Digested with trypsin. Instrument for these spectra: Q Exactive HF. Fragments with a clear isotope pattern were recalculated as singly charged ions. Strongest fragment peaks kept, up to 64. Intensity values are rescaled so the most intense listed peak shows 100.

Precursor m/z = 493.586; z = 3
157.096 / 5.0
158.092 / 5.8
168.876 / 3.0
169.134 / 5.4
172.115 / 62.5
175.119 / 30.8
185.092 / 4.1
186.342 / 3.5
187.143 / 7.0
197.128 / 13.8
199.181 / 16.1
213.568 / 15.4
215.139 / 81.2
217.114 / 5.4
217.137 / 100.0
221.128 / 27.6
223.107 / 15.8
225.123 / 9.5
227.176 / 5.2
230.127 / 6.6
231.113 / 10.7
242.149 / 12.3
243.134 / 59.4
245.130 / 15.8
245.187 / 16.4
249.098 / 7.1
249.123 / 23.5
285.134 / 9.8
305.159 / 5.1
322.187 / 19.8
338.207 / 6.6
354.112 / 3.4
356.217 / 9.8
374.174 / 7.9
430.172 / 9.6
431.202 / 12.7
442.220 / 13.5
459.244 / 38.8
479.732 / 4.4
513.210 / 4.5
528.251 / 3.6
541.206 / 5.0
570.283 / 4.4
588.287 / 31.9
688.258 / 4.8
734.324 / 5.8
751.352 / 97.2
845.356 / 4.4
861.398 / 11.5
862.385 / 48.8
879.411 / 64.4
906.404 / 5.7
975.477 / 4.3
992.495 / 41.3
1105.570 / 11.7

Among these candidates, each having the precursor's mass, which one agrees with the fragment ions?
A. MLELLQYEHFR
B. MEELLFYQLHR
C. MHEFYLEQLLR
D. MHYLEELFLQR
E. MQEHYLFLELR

Answer: A (MLELLQYEHFR). The number of matched b and y ions is 11 for A, 1 for B, 1 for C, 1 for D and 1 for E.

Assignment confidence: 99%
Explained peaks: y1 175.12 | y2 322.19 | y3 459.24 | y3++ 230.13 | y4 588.29 | y5 751.35 | y6 879.41 | y7 992.50 | y8 1105.57 | b2 245.13 | b3 374.17 | y1-NH3 158.09 | y2-NH3 305.16 | y3-NH3 442.22 | y4-H2O 570.28 | y5-NH3 734.32 | y6-H2O 861.40 | y6-NH3 862.39 | y6-H2O++ 431.20 | y7-NH3 975.48 | a2 217.14 | int(LL-CO) 199.18 | int(LE-CO) 215.14 | int(LE-H2O) 225.12 | int(LL) 227.18 | int(LQ) 242.15 | int(LE) 243.13 | int(HF) 285.13 | int(LEL-H2O) 338.21 | int(LEL) 356.22 | int(YEH) 430.17